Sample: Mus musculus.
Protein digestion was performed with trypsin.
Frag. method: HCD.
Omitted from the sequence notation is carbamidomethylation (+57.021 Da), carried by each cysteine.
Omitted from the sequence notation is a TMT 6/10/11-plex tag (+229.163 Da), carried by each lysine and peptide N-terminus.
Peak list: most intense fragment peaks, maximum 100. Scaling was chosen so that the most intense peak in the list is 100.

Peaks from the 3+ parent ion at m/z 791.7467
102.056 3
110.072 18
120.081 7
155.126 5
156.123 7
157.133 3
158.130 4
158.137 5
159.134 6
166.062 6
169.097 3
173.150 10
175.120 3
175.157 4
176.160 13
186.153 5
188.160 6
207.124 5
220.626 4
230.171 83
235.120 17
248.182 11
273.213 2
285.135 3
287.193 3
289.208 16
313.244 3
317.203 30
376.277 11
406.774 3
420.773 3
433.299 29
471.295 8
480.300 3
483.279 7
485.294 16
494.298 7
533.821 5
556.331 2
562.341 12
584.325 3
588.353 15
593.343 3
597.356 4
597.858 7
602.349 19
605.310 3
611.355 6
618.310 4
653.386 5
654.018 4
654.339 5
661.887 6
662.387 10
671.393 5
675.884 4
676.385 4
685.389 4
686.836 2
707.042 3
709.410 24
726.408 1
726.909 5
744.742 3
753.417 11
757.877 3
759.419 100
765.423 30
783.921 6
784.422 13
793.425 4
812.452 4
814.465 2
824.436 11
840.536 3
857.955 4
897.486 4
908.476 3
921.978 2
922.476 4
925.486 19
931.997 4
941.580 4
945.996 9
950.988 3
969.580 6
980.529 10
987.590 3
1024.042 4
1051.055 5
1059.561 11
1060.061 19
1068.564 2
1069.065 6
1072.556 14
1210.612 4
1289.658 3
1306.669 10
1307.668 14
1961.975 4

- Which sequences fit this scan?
  SPS[+79.9663]KEPHFTDFEGK (0.95); else S[+79.9663]PSKEPHFTDFEGK (0.05)
Too few site-determining ions to place the modification firmly.

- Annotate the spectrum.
  102.06 -> imm. E, 110.07 -> imm. H, 120.08 -> imm. F, 230.17 -> whole tag, 289.21 -> a1, 317.20 -> b1, 376.28 -> y1, 420.77 -> b4-H3PO4^2+, 433.30 -> y2, 483.28 -> b3-H3PO4, 485.29 -> b5-H3PO4^2+, 533.82 -> b6-H3PO4^2+, 562.34 -> y3, 602.35 -> b7-H3PO4^2+, 605.31 -> y8^2+, 675.88 -> b8-H3PO4^2+, 676.39 -> b8-H3PO4^2+ M+1, 709.41 -> y4, 726.41 -> b9-H3PO4^2+, 783.92 -> b10-H3PO4^2+, 824.44 -> y5, 840.54 -> b4-H3PO4, 921.98 -> b12-H3PO4^2+, 925.49 -> y6, 969.58 -> b5-H3PO4, 1072.56 -> y7, 1306.67 -> y9, 1307.67 -> y9 M+1

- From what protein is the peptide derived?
  Sodium-coupled neutral amino acid transporter 3 (Slc38a3, Q9DCP2), residues 51 to 64.

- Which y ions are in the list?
  y1, y2, y3, y4, y5, y6, y7, y8 and y9.

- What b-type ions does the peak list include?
  b1.